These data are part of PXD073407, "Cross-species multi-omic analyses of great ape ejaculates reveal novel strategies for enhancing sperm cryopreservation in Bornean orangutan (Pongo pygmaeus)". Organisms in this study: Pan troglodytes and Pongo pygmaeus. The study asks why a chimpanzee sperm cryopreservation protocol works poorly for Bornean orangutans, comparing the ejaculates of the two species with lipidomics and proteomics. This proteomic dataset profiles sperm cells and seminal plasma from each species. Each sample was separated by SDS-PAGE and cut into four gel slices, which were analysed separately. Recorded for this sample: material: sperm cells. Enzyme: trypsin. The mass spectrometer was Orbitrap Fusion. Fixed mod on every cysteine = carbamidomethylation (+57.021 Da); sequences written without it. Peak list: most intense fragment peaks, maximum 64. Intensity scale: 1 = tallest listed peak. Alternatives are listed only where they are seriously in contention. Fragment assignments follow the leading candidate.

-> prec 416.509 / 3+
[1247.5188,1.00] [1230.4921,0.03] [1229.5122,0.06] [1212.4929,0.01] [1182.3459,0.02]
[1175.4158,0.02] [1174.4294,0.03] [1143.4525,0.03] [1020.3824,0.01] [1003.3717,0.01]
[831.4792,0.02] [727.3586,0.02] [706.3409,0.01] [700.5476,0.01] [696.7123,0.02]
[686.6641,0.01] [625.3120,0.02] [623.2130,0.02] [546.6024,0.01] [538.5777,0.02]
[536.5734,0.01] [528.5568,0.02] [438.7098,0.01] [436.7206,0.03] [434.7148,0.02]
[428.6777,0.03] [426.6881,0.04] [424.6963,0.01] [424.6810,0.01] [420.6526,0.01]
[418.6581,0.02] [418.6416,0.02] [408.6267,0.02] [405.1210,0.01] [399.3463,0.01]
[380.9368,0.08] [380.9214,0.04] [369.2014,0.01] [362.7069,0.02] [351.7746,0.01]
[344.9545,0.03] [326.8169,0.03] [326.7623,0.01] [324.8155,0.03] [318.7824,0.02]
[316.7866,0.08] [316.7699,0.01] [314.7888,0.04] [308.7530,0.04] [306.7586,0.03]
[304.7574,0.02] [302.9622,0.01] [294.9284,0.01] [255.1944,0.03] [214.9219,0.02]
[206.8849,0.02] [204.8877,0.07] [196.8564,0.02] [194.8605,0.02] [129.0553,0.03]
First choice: unknown